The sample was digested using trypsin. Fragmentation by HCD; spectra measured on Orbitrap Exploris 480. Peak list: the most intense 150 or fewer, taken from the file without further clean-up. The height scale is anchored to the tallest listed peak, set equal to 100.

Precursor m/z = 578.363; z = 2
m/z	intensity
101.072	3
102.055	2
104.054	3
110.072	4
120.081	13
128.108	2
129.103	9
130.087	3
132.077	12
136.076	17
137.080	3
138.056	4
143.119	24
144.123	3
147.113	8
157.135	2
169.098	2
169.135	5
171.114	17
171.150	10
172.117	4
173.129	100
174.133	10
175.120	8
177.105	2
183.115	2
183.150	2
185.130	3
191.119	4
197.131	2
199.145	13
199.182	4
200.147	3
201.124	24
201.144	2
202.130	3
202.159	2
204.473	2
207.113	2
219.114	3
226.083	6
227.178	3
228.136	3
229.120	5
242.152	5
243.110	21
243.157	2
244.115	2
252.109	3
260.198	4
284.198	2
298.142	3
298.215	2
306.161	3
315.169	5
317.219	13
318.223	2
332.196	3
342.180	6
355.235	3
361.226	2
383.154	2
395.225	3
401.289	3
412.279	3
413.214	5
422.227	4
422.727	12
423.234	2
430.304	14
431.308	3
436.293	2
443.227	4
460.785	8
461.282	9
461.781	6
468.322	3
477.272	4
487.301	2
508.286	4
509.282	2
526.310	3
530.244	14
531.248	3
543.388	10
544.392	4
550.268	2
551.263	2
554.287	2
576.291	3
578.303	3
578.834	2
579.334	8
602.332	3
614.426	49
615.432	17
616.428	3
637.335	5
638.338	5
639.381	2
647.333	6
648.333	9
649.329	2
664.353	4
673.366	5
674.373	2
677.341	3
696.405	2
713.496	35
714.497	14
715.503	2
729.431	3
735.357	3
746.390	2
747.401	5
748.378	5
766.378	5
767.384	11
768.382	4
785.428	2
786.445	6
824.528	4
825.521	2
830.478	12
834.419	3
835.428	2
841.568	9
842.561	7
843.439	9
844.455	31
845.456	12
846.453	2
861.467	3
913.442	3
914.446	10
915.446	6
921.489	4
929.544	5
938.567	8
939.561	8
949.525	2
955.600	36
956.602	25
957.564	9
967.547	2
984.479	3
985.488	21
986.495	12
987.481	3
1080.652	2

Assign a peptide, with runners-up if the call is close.
SINQVALLGIK [confident]

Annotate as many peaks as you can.
147.11 → y1+
260.20 → y2+
317.22 → y3+
430.30 → y4+
543.39 → y5+
614.43 → y6+
713.50 → y7+
955.60 → y9+
201.12 → b2+
315.17 → b3+
443.23 → b4+
129.10 → y1-H2O+
130.09 → y1-NH3+
824.53 → y8-NH3+
938.57 → y9-NH3+
183.12 → b2-H2O+
298.14 → b3-NH3+
173.13 → a2+
284.20 → int. VAL
298.22 → int. ALL
342.18 → int. NQV
355.24 → int. ALLG
413.21 → int. NQVA
101.07 → immonium Q
174.13 → a2+ isotope
202.13 → b2+ isotope
318.22 → y3+ isotope
431.31 → y4+ isotope
544.39 → y5+ isotope
615.43 → y6+ isotope
714.50 → y7+ isotope
715.50 → y7+ 2nd isotope
956.60 → y9+ isotope
Probably mixed in: AVAFEEFVSR, charge 2, m/z 577.80; its peaks: b2+ 171.11, y1+ 175.12, b3+ 242.15, y4+ 508.29, y5+ 637.34, y6+ 766.38, y7+ 913.44, y8+ 984.48